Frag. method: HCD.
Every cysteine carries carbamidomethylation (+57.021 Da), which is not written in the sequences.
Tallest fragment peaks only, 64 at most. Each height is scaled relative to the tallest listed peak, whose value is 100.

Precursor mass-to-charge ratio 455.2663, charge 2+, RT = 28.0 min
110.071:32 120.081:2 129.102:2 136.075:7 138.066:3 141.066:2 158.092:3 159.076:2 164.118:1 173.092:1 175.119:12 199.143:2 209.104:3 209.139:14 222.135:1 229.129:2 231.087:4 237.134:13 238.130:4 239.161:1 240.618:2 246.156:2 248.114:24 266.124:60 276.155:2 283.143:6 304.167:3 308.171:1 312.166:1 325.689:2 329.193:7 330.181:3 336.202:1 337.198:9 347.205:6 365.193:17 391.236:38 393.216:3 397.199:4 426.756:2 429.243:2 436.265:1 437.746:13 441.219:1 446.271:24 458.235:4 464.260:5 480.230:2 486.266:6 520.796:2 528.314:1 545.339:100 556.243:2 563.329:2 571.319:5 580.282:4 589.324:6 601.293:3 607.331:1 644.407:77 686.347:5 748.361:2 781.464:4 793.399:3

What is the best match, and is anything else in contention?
{"GAHVVVTAR": "99%"}

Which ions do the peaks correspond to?
175.119 -> y1, 246.156 -> y2, 347.205 -> y3, 446.271 -> y4, 545.339 -> y5, 644.407 -> y6, 781.464 -> y7, 391.236 -> y7++, 426.756 -> y8++, 266.124 -> b3, 365.193 -> b4, 464.260 -> b5, 563.329 -> b6, 158.092 -> y1-NH3, 229.129 -> y2-NH3, 329.193 -> y3-H2O, 429.243 -> y4-NH3, 528.314 -> y5-NH3, 248.114 -> b3-H2O, 238.130 -> a3, 337.198 -> a4, 436.265 -> a5, 173.092 -> TA internal, 199.143 -> VV internal, 209.104 -> AH internal, 209.139 -> HV-CO internal, 237.134 -> HV internal, 308.171 -> AHV internal, 336.202 -> HVV internal, 110.071 -> H immonium